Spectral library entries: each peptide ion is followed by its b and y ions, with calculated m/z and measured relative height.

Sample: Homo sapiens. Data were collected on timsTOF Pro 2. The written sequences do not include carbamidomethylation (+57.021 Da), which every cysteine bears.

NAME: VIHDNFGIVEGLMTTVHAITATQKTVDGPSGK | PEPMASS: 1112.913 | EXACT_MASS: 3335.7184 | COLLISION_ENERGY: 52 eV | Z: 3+
M/Z | height | assignment
---: | ---: | ---:
1289.670 | 100 | y13
1171.605 | 75 | y23^2
932.475 | 71 | b17^2
726.357 | 66 | b6
445.241 | 63 | y5
1379.726 | 63 | y27^2
388.219 | 61 | y4
1078.573 | 60 | y21^2
1306.192 | 58 | y26^2
805.928 | 56 | y16^2
1221.139 | 55 | y24^2
888.479 | 49 | y9
995.531 | 45 | b9
783.378 | 44 | b7
579.289 | 44 | b5
967.993 | 43 | b18^2
1117.585 | 40 | y11
1494.261 | 38 | y29^2
760.384 | 36 | y8
1473.791 | 33 | y15
560.267 | 31 | y6
1110.578 | 27 | b21^2
1024.535 | 26 | b19^2
465.246 | 22 | b4
659.336 | 17 | y7
1124.573 | 8 | b10
1225.131 | 7 | b23^2

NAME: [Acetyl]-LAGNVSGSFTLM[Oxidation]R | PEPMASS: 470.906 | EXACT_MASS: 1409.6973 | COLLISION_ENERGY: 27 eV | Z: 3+
M/Z | height | assignment
---: | ---: | ---:
683.354 | 100 | y5
564.279 | 34 | y10^2
497.272 | 26 | b5
268.647 | 24 | y4^2
827.408 | 20 | y7
322.154 | 18 | y2
728.357 | 18 | b8
641.325 | 18 | b7
507.258 | 11 | y9^2
536.286 | 9 | y4
914.440 | 7 | y8
770.387 | 5 | y6

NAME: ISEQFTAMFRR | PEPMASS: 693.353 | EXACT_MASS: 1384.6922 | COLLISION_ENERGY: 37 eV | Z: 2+
M/Z | height | assignment
---: | ---: | ---:
478.288 | 100 | y3
458.225 | 96 | b4
331.220 | 53 | y2
928.482 | 37 | y7
781.414 | 29 | y6
1211.588 | 27 | b10
1056.541 | 21 | y8
609.329 | 16 | y4